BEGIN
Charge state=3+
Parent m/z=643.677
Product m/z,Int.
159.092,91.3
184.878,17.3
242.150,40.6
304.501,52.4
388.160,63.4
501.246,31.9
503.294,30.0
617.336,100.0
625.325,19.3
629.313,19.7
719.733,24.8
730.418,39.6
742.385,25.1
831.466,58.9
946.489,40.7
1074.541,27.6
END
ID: NSWIQIIQDTINTLNR
Match probability: 99%
Elemental formula: C84H137N25O27
Explained intensity: 83%
Cleavages seen: 10 of 15
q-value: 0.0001
Precursor neutral mass: 1928.009 Da
Fragment assignments:
mz,ion
503.294,y_4
617.336,y_5
730.418,y_6
831.466,y_7
946.489,y_8
1074.541,y_9
388.160,b_3
501.246,b_4
629.313,b_5
742.385,b_6
242.150,internal IQ
159.092,imm(W)

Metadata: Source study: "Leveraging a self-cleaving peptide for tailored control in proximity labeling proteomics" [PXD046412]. organism=Homo sapiens. Enzyme: trypsin. Spectra from Q Exactive HF. Fragments with a clear isotope pattern were recalculated as singly charged ions.